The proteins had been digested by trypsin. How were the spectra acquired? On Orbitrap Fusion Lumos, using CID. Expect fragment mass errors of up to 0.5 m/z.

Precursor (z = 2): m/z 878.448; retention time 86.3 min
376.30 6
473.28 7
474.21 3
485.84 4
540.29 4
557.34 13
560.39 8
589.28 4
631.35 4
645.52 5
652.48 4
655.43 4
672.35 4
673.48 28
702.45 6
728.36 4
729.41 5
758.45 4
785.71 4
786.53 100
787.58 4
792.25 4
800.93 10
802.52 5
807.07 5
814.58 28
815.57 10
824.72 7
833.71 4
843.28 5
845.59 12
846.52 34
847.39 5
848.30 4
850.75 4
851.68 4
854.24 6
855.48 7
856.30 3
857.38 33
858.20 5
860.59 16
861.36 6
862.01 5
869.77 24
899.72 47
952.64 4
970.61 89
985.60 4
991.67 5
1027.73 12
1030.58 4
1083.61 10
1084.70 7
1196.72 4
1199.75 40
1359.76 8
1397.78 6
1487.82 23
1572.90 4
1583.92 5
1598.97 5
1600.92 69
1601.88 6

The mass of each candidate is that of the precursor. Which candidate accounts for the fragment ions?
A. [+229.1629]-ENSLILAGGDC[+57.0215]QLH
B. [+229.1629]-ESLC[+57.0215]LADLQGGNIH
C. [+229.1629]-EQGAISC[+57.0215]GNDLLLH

Candidate A. For the b and y ions, the match counts are 19 for A, 4 for B and 5 for C.

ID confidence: high, 99%
Matched peaks:
473.28: b2
485.84: y9^2
540.29: y4-17
557.34: y4
560.39: b3
645.52: a4
672.35: y5
673.48: b4
729.41: y6
758.45: a5
786.53: b5
787.58: b5 13C
857.38: y8
858.20: y8 13C
869.77: p-18^2
899.72: b6
952.64: b7-18
970.61: y9
1027.73: b8
1083.61: y10
1084.70: b9
1196.72: y11
1199.75: b10
1359.76: b11
1397.78: y13
1487.82: b12
1572.90: a13
1583.92: b13-17
1600.92: b13
1601.88: b13 13C